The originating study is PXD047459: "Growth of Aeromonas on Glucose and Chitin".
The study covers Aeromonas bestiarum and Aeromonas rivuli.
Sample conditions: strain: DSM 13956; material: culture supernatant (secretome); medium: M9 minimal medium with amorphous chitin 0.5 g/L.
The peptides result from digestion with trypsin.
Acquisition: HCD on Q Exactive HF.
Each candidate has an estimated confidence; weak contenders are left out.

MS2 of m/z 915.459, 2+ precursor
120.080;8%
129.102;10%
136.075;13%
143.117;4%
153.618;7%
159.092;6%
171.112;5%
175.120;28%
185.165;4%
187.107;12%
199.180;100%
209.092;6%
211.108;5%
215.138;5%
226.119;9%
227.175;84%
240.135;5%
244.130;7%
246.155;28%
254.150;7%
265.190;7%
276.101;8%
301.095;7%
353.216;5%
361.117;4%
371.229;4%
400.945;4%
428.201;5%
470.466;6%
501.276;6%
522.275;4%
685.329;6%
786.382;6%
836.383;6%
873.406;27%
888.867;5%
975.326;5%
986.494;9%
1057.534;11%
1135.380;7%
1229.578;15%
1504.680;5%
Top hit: LLVSGMGDALSTYFEAR
Match confidence: very strong
Molecular formula: C81H128N20O26S; Theoretical neutral mass: 1828.9029 Da; Matched intensity: 75%; Neutral mass: 1828.903 Da; Order taken from the database: S4-M6, G7-D8, F14-E15
Peak labels:
120.080,imm. F
136.075,imm. Y
175.120,y1
187.107,internal VS
199.180,a2
226.119,internal VSG-H2O
227.175,b2
244.130,internal VSG
246.155,y2
276.101,internal SGM
361.117,internal GMGD
522.275,y4
685.329,y5
786.382,y6
873.406,y7
986.494,y8
1057.534,y9
1229.578,y11
1504.680,y14